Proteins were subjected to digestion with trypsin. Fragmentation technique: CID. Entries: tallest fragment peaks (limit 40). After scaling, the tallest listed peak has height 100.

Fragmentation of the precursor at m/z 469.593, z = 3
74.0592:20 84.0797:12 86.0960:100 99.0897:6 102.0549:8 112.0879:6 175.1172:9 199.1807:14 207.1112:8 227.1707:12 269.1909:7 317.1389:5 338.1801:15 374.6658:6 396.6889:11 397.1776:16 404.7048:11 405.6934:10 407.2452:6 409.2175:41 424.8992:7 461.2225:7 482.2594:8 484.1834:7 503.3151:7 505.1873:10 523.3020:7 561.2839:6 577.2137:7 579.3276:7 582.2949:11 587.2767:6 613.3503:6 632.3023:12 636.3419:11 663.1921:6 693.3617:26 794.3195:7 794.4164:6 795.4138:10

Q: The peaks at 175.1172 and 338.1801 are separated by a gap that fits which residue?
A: Measured gap 163.0629 versus residue mass 163.0633: a match to tyrosine (Y).

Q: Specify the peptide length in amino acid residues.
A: 14 residues long.

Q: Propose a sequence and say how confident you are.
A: LLTGDITGGGLAYR
Certainty: 99%

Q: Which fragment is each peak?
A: 74.0592 is imm(T) | 86.0960 is imm(L/I) | 175.1172 is y1+ | 199.1807 is a2+ | 227.1707 is b2+ | 338.1801 is y2+ | 409.2175 is y3+ | 482.2594 is b5-H2O+ | 579.3276 is y5+ | 613.3503 is b6+ | 636.3419 is y6+ | 693.3617 is y7+ | 794.4164 is y8+

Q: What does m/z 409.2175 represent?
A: The ion y3+ accounts for m/z 409.2175: the last 3 residues (AYR), charge 1+.

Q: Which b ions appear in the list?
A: b2 and b6.